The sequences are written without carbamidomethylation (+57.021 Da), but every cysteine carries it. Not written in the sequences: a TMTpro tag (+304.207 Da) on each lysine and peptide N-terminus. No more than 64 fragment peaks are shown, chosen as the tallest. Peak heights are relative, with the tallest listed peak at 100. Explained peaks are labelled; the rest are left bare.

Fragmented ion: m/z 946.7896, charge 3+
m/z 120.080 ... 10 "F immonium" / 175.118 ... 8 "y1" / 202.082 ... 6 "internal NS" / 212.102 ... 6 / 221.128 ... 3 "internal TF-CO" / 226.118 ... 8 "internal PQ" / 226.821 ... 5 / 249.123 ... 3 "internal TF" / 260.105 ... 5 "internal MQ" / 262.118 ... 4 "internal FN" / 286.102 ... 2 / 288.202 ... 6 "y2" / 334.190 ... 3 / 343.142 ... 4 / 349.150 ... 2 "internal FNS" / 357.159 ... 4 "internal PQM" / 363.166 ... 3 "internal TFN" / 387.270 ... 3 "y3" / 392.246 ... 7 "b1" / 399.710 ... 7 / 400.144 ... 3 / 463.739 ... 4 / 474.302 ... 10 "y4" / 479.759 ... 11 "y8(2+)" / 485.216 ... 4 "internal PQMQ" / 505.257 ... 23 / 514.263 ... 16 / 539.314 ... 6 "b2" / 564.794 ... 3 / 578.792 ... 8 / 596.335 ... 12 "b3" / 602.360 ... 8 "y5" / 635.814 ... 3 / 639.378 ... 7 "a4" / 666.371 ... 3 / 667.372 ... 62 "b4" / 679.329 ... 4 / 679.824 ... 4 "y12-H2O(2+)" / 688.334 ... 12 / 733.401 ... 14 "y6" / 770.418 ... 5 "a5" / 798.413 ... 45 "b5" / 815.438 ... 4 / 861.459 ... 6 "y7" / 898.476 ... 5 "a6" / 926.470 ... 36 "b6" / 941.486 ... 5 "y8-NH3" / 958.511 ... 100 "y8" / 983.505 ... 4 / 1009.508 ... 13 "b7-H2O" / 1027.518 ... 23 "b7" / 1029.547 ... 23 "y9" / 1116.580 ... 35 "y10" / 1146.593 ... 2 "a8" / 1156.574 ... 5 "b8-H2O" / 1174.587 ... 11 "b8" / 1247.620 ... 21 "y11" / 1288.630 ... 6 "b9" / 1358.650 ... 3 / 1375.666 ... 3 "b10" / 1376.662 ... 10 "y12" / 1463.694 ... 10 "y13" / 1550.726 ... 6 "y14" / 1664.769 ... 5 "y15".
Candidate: SFGAMQTFNSSEMSAPQMQSVLR (0.99)
Formula: C114[13C]7H193N31[15N]2O39S3 | Theoretical neutral mass: 2837.3471 Da | Mass error: -0.0 ppm | Intensity explained: 84% | Bonds covered: 22 of 22 | Order not shown by the fragments: none

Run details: The proteins underwent trypsin digestion. Tandem mass spectra were obtained on Orbitrap Fusion Lumos.